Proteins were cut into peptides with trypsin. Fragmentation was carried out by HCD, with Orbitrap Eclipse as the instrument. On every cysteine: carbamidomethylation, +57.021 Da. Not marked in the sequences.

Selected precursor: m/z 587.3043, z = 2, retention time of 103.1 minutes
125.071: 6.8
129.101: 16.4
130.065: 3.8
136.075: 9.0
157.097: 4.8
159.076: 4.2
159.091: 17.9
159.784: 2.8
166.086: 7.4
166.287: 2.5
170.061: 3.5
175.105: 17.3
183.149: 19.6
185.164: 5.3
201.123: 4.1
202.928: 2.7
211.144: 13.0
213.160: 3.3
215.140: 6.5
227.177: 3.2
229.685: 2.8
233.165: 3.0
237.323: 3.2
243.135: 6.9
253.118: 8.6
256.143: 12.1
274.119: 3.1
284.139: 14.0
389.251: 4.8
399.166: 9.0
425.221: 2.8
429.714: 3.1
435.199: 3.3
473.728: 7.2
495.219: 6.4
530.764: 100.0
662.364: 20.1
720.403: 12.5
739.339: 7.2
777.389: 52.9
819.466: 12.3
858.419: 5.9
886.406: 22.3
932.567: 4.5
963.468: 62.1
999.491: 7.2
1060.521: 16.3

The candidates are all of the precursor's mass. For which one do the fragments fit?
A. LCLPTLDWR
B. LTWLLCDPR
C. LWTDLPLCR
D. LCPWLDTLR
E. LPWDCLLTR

E, sequence LPWDCLLTR.

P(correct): 0.99
Peaks accounted for: 159.091 [imm(W)]; 183.149 [a2]; 211.144 [b2]; 215.140 [int(LT)]; 256.143 [int(PW-CO)]; 274.119 [int(CL)]; 284.139 [int(PW)]; 389.251 [y3]; 399.166 [int(PWD)]; 473.728 [y7-NH3²⁺]; 530.764 [y8²⁺]; 662.364 [y5]; 777.389 [y6]; 963.468 [y7]; 999.491 [b8]; 1060.521 [y8]